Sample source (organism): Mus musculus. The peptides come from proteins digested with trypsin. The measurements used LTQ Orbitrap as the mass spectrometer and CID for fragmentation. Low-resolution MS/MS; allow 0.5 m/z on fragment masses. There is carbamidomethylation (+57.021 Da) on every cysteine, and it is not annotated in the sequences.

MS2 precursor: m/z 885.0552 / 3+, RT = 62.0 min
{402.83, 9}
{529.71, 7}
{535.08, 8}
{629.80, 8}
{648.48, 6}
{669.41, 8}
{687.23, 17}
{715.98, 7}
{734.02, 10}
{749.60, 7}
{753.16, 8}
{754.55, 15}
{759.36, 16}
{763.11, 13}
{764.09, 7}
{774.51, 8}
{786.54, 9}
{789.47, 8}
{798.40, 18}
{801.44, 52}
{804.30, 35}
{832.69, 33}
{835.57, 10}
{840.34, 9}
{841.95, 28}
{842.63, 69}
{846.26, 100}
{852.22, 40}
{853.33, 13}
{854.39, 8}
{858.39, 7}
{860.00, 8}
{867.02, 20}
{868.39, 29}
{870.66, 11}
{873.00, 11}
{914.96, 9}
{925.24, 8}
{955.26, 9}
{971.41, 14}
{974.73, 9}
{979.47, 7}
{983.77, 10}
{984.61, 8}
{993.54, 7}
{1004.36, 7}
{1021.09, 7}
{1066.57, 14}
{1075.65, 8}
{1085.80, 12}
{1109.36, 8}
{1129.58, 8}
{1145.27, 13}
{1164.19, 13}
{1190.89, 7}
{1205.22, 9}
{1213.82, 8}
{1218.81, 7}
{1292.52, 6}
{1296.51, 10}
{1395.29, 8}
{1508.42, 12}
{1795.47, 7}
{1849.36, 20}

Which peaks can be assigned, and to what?
* 535.08 = y4
* 804.30 = y7
* 402.83 = y7^2+
* 971.41 = y8
* 529.71 = y9^2+
* 1145.27 = y10
* 629.80 = y11^2+
* 983.77 = y17^2+
* 1218.81 = y23^2+
* 687.23 = b8
* 1004.36 = b11
* 1296.51 = b13
* 1395.29 = b14
* 1508.42 = b15
* 798.40 = b16^2+
* 841.95 = b17^2+
* 1109.36 = y20-18^2+
* 789.47 = b16-18^2+
* 832.69 = b17-18^2+
* 993.54 = b20-18^2+
* 1190.89 = b24-98^2+
* 852.22 = precursor-98^3+

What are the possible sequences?
1. SESGGLGVSMVEYVLSSS[Phospho]PGDSCLR (0.98)

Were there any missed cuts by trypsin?
No missed sites.